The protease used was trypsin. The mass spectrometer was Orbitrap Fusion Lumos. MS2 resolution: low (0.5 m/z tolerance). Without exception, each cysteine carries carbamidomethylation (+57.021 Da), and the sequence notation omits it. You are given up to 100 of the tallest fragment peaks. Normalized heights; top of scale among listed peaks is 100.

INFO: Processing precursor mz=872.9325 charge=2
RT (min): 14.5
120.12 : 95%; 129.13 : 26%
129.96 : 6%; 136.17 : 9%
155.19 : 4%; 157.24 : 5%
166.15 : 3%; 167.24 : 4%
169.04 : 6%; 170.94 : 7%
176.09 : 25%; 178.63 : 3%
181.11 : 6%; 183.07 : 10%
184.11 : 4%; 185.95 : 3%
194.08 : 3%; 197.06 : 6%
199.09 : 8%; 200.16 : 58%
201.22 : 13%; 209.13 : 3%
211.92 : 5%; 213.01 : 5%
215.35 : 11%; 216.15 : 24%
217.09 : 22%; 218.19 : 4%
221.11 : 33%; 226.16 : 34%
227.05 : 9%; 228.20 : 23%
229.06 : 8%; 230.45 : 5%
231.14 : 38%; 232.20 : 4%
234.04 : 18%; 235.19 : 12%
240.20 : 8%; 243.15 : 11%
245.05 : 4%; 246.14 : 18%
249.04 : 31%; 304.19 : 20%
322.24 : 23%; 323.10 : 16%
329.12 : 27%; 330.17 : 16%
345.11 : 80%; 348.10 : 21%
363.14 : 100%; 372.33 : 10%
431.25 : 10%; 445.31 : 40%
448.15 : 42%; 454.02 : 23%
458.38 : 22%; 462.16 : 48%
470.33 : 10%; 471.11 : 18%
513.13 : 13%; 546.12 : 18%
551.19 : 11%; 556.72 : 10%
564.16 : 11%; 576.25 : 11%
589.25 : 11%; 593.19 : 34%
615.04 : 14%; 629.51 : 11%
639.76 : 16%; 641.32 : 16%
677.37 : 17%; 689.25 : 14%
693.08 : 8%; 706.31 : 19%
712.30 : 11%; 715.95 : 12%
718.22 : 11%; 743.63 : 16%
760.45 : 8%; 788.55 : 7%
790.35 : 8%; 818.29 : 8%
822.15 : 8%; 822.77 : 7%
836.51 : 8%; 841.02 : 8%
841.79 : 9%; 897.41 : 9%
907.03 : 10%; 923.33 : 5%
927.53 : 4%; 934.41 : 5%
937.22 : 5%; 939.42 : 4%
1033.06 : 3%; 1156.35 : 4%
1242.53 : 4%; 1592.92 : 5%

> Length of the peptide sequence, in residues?
The peptide is 15 residues long.

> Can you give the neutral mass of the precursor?
Result 1743.850 Da; calc: (m/z − 1.00728) × 2.

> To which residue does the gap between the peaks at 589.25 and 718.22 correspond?
The observed gap, 128.97, agrees with the residue mass of glutamate (E), 129.04.

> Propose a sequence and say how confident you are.
FTNILESSFLMNNKS
Estimated confidence: confident
Other contenders: nothing close

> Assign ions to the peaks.
y2 (234.04), y3 (348.10), y4 (462.16), y5 (593.19), y6 (706.31), y10 (1156.35), b2 (249.04), b3 (363.14), b5 (589.25), b6 (718.22), y2-H2O (216.15), y5-NH3 (576.25), y6-NH3 (689.25), y8-NH3 (923.33), y14-H2O²⁺ (790.35), b2-H2O (231.14), b3-H2O (345.11), a2 (221.11), a4 (448.15)

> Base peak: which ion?
Assignment for m/z 363.14: b3, i.e. the first 3 residues (FTN), charge 1+.

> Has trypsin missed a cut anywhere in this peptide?
The count is 1, after K14.

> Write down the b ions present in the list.
b2, b3, b5 and b6.

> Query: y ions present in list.
y2, y3, y4, y5, y6 and y10.